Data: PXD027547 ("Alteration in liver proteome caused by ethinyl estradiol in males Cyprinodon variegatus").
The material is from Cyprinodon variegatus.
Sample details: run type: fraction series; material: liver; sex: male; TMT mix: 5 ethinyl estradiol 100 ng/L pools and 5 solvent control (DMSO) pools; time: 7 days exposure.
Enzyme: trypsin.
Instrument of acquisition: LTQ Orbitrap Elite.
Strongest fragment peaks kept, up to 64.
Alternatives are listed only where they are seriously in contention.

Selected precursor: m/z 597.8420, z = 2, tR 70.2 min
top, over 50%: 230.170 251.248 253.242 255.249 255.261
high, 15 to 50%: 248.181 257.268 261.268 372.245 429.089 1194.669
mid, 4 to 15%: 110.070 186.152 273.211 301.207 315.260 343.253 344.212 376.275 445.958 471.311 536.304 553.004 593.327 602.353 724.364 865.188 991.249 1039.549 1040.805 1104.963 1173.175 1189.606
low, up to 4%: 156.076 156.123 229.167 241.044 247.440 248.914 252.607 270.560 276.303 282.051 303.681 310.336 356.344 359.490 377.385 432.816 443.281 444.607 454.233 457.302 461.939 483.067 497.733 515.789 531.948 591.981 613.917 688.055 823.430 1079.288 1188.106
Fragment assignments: whole tag (230.170); a1 (273.211); b1 (301.207); b2 (372.245); y1 (376.275); b3 (471.311); y2 (536.304); y3 (593.327); b4 (602.353); y4 (724.364); y5 (823.430); p (1194.669)
Possible identities:
  (tmt)-AAVMGC(cam)K(tmt) (0.85)
Molecular formula: C45[13C]8H93N11[15N]2O13S2
Theoretical neutral mass: 1193.6666 Da
Mass error: +2.4 ppm
Share of listed intensity explained: 23%
Bonds covered: 6 of 6
Measured neutral mass: 1193.669 Da
Residues whose order the peaks leave open: none